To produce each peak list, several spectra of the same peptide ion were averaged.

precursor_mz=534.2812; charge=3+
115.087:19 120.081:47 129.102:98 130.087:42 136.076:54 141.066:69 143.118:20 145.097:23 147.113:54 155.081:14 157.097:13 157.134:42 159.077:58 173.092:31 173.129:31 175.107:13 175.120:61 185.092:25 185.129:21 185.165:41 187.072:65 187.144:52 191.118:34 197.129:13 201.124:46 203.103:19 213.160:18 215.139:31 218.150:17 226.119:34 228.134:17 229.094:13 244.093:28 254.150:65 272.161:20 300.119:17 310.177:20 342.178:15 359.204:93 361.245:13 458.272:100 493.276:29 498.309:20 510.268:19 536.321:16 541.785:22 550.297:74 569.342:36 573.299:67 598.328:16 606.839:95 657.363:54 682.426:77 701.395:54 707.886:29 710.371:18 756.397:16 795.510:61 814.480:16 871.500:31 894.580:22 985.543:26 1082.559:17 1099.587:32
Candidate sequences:
1) ADTTLNNGLKDVPSR - 0.99
PTMs: none
Chemical formula: C66H113N21O25
Share of listed intensity explained: 50%
Bonds covered: 12 of 14
Protein's organism: Escherichia coli
Fragment assignments: 157.097 is int. PS-CO, 159.077 is a2, 175.107 is int. TT-CO, 175.120 is y1, 185.092 is int. PS, 187.072 is b2, 187.144 is int. TL-CO, 197.129 is int. VP, 203.103 is int. TT, 215.139 is int. TL, 228.134 is int. LN, 229.094 is int. NN, 342.178 is y3-NH3, 359.204 is y3, 458.272 is y4, 493.276 is y9^2, 541.785 is y10-NH3^2, 550.297 is y10^2, 573.299 is y5, 598.328 is y11-NH3^2, 606.839 is y11^2, 657.363 is y12^2, 701.395 is y6, 707.886 is y13^2, 756.397 is y14-H2O^2, 814.480 is y7, 871.500 is y8, 985.543 is y9, 1082.559 is y10-NH3, 1099.587 is y10

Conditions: The sample material stems from Escherichia coli. Fragmentation | HCD.